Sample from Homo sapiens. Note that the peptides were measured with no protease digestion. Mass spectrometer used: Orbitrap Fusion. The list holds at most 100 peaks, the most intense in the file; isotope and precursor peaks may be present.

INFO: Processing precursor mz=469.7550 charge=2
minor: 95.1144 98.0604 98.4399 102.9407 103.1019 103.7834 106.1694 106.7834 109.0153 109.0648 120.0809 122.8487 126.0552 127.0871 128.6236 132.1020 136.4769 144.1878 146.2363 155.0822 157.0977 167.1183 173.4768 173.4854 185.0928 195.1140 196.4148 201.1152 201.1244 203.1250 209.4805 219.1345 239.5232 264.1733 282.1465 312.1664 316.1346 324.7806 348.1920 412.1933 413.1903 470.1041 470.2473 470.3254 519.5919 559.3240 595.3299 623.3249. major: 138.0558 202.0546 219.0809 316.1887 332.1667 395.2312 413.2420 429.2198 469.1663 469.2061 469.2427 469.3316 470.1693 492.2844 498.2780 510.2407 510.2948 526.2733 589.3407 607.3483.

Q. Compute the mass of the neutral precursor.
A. 937.495 Da. Working: subtract the proton mass 1.00728 from the m/z, then multiply by 2.

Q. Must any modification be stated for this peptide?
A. Yes, oxidation on M2.

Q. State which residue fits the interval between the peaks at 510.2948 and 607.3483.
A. The residue matching the gap of 97.0535 is proline (P), residue mass 97.0528.

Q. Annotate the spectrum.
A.
ion	m/z
y1	132.10
y2	219.13
y3	316.19
y4	413.24
y5	510.29
y6	607.35
b2	219.08
b3	332.17
b4	429.22
b5	526.27
b6	623.32
y2-H2O	201.12
y4-H2O	395.23
y5-H2O	492.28
y6-H2O	589.34
b2-CH4SO	155.08
b6-CH4SO	559.32
a5	498.28
a6	595.33
int(PS-CO)	157.10
int(PP-CO)	167.12
int(PS)	185.09
int(PP)	195.11
int(PPS)	282.15

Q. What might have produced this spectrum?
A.
1. AM[Oxidation]IPPPPSL (prob. 0.98)

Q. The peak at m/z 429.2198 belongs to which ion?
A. m/z 429.2198 = b4; the first 4 residues (AMIP), charge 1+.